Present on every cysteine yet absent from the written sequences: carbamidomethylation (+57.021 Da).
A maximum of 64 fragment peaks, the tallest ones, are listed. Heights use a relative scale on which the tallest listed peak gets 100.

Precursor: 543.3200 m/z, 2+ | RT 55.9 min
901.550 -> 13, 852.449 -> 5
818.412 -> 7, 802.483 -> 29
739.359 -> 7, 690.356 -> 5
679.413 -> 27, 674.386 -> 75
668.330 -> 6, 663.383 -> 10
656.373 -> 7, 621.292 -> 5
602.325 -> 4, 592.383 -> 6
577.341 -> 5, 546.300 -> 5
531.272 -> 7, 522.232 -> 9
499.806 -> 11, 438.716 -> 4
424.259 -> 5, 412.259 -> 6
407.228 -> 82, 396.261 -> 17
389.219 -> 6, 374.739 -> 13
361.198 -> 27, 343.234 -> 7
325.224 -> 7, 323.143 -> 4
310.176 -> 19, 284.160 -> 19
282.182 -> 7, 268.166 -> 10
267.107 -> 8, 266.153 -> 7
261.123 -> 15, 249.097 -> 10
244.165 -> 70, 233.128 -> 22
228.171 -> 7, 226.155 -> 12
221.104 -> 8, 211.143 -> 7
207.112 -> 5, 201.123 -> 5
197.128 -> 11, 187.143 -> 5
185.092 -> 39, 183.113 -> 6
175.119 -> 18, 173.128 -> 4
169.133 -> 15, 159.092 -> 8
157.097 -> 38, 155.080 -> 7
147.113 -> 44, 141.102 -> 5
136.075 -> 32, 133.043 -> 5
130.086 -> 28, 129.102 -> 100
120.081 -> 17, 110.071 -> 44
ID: SPVKPGIPYK (secure)
Calculated mass: 1084.6281 Da
Precursor mass error: -2.4 ppm
Backbone bonds with an ion: 7 of 9
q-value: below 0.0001
Observed mass: 1084.625 Da
Stretches of unproven order: P5-I7
Fragment matches:
ion	m/z
y1-H2O	129.102
y1-NH3	130.086
immonium Y	136.075
y1	147.113
internal-PG	155.080
a2	157.097
internal-PV-CO	169.133
b2	185.092
internal-PV	197.128
internal-IP	211.143
internal-KP	226.155
internal-VK	228.171
internal-PY-CO	233.128
internal-PY	261.123
b3-H2O	266.153
internal-PGI	268.166
b3	284.160
y2	310.176
internal-PVK	325.224
y3-H2O	389.219
internal-KPGI	396.261
y3	407.228
b4	412.259
y9++	499.806
internal-PVKPGI	592.383
y6	674.386
b7	679.413
y7	802.483
y8	901.550

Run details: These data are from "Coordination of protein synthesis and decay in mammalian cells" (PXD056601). The sample under study is from Mus musculus. Digestion protease: trypsin. MS instrument: Orbitrap Exploris 480 | fragmentation: HCD.